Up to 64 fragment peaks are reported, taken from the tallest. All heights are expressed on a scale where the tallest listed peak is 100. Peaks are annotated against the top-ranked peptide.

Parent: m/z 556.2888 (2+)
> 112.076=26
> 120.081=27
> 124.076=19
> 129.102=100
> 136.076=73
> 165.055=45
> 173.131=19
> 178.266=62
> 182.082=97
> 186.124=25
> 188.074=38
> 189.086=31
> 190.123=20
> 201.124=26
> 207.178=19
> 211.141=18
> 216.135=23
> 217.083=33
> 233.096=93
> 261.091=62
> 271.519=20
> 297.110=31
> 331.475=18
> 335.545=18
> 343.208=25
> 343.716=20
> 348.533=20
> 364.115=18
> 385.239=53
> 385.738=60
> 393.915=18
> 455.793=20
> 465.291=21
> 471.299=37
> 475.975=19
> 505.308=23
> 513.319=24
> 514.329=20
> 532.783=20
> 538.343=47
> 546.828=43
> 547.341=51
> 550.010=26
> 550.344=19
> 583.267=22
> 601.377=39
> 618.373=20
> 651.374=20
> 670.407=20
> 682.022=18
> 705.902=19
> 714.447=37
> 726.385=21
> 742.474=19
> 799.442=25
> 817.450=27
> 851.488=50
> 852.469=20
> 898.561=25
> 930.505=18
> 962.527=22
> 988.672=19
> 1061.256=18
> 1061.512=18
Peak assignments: imm(Y) = 136.076; y1 = 182.082; a2 = 233.096; b2 = 261.091; y2 = 297.110; y5 = 651.374; y7 = 851.488; b8 = 930.505; y8-18 = 962.527
Shortlist:
1. METVKLLDY, probability 95%
PTMs: none; Molecular formula: C50H82N10O16S; Precursor error: -0.0 ppm; Explained intensity: 23%; Cleavages seen: 4 of 8; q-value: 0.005; Taxon: Homo sapiens; Precursor neutral mass: 1110.563 Da; Residues the ladder does not order: M1-E2, T3-V4, K5-L7

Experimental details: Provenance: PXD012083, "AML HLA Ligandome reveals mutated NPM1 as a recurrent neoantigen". Taxonomy: Homo sapiens. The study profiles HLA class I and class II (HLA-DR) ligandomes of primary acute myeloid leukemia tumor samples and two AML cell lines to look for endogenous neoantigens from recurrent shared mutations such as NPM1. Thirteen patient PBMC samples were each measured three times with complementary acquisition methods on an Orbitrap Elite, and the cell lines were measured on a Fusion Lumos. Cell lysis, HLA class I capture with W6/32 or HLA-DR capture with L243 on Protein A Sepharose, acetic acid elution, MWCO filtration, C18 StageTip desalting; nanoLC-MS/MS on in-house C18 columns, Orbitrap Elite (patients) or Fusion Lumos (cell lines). Sample conditions: clinical group: acute myeloid leukemia; extract: HLA-bound peptides (immunoprecipitation). The workflow contained no protease digestion step. MS/MS fragmentation: HCD.